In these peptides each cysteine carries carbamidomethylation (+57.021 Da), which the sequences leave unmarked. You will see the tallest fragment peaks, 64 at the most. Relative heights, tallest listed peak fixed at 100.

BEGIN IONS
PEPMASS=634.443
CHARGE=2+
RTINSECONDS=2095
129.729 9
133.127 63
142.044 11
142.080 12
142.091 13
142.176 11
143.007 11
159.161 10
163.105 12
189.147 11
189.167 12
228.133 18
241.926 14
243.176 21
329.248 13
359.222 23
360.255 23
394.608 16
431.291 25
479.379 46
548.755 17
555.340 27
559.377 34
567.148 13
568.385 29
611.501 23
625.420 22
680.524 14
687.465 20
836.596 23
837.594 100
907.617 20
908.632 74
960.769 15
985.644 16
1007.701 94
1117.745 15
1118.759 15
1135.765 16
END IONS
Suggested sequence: K(+4.03)QVAPEK(+4.03)PVK(+4.03)K(+4.03)
Match probability: 0.99
Cleavages seen: 7 of 10 | From protein: Activated RNA polymerase II transcriptional coactivator p15 (SUB1, P53999) | Location: 29-39 | Neutral mass: 1266.871 Da | Order not fixed by the main ion series: P5-E6, P8-K10
Peak labels:
* 133.127 = y(1)-H2O
* 228.133 = int. QV
* 243.176 = b(2)-H2O
* 329.248 = int. K(+4.03)PV
* 359.222 = int. PEK(+4.03)
* 360.255 = b(3)
* 431.291 = b(4)
* 479.379 = y(4)
* 559.377 = b(10)++
* 568.385 = y(10)++
* 611.501 = y(5)
* 687.465 = int. PEK(+4.03)PVK(+4.03)
* 837.594 = y(7)
* 908.632 = y(8)
* 1007.701 = y(9)
* 1117.745 = b(10)
* 1135.765 = y(10)

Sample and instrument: Source species: Homo sapiens. Conditions of this sample: strain: HEK293T; material: cells; extract: FLAG pull-down of PP7-tagged RNA. Digestion of the proteins employed trypsin. MS/MS on Orbitrap Fusion, fragmentation by HCD.